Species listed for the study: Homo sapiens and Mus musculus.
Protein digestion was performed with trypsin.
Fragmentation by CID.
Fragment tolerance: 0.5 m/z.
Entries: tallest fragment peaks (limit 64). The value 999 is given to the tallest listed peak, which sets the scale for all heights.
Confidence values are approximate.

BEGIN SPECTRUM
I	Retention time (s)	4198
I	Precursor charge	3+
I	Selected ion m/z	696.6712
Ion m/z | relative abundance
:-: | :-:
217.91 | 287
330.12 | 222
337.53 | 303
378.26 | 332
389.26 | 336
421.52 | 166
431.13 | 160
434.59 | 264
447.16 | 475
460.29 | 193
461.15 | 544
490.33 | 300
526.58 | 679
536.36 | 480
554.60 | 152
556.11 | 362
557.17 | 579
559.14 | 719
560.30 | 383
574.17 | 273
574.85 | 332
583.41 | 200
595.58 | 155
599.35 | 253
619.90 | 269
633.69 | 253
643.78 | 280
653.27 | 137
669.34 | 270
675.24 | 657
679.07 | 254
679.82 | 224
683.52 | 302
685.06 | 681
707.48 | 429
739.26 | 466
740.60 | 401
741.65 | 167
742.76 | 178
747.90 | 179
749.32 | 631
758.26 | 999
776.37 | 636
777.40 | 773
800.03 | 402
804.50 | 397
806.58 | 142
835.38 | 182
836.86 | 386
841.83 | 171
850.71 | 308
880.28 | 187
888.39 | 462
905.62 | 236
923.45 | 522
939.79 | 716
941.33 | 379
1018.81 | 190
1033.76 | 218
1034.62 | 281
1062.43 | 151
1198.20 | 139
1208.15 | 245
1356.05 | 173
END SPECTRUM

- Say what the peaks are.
  - y13^2, 758.26
- b6, 675.24
- y7, 776.37
- b5-NH3, 557.17
- b4, 461.15
- b8, 923.45
- y12^2, 707.48
- y3, 389.26
- b15^2, 850.71
- b5, 574.17
- y11^2, 633.69
- b3, 330.12
- y10^2, 583.41
- y4, 460.29
- y15^2, 880.28
- b15-H2O^2 or b15-NH3^2, 841.83

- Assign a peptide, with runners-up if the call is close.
  NSQMITFTFQNGC[Carbamidomethyl]VATLR
Conf.: 99%

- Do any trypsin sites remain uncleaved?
  There are none.